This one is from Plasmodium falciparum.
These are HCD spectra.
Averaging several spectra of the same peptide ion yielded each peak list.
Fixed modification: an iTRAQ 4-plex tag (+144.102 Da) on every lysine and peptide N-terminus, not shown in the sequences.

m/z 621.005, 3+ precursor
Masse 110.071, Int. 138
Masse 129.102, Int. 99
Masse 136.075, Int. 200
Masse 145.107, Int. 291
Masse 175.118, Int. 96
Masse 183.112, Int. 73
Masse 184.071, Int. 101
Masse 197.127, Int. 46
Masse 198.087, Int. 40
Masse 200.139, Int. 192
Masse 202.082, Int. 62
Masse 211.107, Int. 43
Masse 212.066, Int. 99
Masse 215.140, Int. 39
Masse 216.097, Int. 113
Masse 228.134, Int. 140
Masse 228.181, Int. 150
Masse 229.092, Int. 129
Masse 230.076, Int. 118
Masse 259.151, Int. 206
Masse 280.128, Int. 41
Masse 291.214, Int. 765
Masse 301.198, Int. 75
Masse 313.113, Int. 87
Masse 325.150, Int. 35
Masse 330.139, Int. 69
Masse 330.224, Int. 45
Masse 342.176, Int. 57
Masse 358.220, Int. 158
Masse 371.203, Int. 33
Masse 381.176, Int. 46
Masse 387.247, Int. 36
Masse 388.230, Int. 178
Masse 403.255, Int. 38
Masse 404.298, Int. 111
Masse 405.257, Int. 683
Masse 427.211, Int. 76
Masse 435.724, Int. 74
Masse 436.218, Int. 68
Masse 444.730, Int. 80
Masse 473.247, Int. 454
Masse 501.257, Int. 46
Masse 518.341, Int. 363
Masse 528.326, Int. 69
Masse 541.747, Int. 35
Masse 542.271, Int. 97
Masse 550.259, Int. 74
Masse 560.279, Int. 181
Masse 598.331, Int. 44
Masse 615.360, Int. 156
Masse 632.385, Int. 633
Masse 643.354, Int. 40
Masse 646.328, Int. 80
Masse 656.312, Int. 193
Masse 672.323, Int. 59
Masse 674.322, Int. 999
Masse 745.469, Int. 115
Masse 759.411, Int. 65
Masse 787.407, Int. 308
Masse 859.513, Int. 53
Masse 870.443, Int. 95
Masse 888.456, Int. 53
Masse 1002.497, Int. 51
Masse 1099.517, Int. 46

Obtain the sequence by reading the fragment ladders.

The neutral mass is 1859.993 Da for the 3+ precursor at m/z 621.005.

y series, read from the C-terminus, starting from water plus a proton (19.018):
y1 291.214: +272.196 = K(+144.10)
y2 405.257: +114.043 = N
y3 518.341: +113.084 = L/I
y4 632.385: +114.044 = N
y5 745.469: +113.084 = L/I
y6 859.513: +114.044 = N
MH+ minus the last y ion: 1001.49 = an unread stretch

b series, N-terminal end first, starting from the mass of a proton (1.007):
b1 259.151: +258.144 = N with the terminal +144.10
b2 358.220: +99.069 = V
b3 473.247: +115.027 = D
b4 560.279: +87.032 = S
b5 674.322: +114.043 = N
b6 787.407: +113.085 = L/I
b7 888.456: +101.049 = T
b8 1002.497: +114.041 = N

The matched peptide reads NVDSNITNNINLNK and has a calculated mass of 1859.994 Da. The mass differences alone cannot distinguish L from I.

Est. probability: 99%
Fragment ions: intact tag at 145.107 | SN-H2O internal at 184.071 | IT-H2O internal at 197.127 | TN-H2O internal at 198.087 | NI-CO internal at 200.139 | SN internal at 202.082 | IT internal at 215.140 | TN internal at 216.097 | NI internal at 228.134 | NN internal at 229.092 | b1 at 259.151 | y1 at 291.214 | TNN internal at 330.139 | a2 at 330.224 | NNI internal at 342.176 | b2 at 358.220 | y2-H2O at 387.247 | y2-NH3 at 388.230 | y2 at 405.257 | b3 at 473.247 | y3 at 518.341 | b4-H2O at 542.271 | b4 at 560.279 | y4-NH3 at 615.360 | y4 at 632.385 | a5 at 646.328 | b5-H2O at 656.312 | b5 at 674.322 | y5 at 745.469 | a6 at 759.411 | b6 at 787.407 | y6 at 859.513 | b7-H2O at 870.443 | b7 at 888.456 | b8 at 1002.497 | b9-NH3 at 1099.517